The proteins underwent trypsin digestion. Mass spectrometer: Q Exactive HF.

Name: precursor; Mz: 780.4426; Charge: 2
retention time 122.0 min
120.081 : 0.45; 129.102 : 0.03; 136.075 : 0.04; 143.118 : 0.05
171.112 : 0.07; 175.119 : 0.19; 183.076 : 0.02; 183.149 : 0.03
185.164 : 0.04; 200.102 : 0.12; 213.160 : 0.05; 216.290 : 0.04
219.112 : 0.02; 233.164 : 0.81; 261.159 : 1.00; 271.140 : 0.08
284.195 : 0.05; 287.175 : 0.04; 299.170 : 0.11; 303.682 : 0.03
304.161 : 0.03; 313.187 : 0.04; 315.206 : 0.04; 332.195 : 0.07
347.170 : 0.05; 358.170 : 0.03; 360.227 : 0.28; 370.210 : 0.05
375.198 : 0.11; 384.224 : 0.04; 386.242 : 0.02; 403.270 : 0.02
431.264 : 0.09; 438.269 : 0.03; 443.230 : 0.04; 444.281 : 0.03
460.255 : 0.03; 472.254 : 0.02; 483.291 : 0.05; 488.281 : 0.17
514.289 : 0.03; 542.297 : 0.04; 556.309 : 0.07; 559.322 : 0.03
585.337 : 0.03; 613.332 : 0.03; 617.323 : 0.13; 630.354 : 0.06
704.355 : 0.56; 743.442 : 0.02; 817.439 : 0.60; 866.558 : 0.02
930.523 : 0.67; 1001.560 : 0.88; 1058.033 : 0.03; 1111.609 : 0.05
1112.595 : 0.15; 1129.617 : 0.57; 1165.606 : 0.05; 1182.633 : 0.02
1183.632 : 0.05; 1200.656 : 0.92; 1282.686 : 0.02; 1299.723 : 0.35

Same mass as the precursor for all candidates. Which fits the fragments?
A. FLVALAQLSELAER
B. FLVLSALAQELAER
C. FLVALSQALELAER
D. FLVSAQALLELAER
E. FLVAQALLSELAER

E, peptide FLVAQALLSELAER. b and y ion matches: 14 for A, 9 for B, 11 for C, 9 for D and 18 for E.

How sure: confident, 99%
Peak identities:
175.119: y1
304.161: y2
375.198: y3
488.281: y4
617.323: y5
704.355: y6
817.439: y7
930.523: y8
1001.560: y9
1129.617: y10
1200.656: y11
1299.723: y12
261.159: b2
360.227: b3
431.264: b4
559.322: b5
630.354: b6
743.442: b7
358.170: y3-NH3
1111.609: y10-H2O
1112.595: y10-NH3
556.309: y10-H2O 2+
1183.632: y11-NH3
1282.686: y12-NH3
542.297: b5-NH3
613.332: b6-NH3
233.164: a2
403.270: a4
143.118: internal VA-CO
171.112: internal VA
185.164: internal LV-CO
200.102: internal AQ
213.160: internal LV
271.140: internal AQA
284.195: internal LVA
299.170: internal VAQ
313.187: internal QAL
370.210: internal VAQA
384.224: internal AQAL
120.081: imm. F